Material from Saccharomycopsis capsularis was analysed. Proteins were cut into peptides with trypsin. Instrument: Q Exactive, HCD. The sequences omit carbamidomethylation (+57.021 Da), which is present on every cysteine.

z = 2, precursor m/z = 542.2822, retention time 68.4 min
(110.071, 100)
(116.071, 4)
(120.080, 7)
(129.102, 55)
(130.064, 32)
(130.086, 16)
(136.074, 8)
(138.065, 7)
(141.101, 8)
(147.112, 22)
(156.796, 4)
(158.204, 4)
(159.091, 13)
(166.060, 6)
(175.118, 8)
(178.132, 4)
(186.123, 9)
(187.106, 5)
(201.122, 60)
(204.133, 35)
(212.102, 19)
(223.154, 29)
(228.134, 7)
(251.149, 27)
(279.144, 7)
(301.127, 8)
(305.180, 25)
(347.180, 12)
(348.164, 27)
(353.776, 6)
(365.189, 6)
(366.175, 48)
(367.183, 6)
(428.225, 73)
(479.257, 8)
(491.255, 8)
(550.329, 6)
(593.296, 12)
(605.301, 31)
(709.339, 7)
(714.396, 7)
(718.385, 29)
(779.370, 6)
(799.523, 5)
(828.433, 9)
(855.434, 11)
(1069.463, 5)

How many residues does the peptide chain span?
It contains 9 residues.

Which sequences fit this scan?
N[Deamidated]IHINWTGK
Posterior probability: 98%

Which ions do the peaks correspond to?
[(110.071, "Imm-H"), (129.102, "y1-18"), (130.086, "y1-17"), (147.112, "y1"), (159.091, "Imm-W"), (186.123, "y2-18"), (187.106, "y2-17"), (201.122, "a2"), (204.133, "y2"), (223.154, "IH-28 internal"), (228.134, "IN internal"), (251.149, "IH internal"), (301.127, "NW internal"), (305.180, "y3"), (348.164, "b3-18"), (365.189, "HIN internal"), (366.175, "b3"), (428.225, "y7^2+"), (479.257, "b4"), (491.255, "y4"), (593.296, "b5"), (605.301, "y5"), (718.385, "y6"), (779.370, "b6"), (855.434, "y7")]

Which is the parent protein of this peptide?
6-phosphogluconate dehydrogenase, decarboxylating (DASC09_037920, A0AAV5QPG0, Saccharomycopsis crataegensis), residues 473 to 481.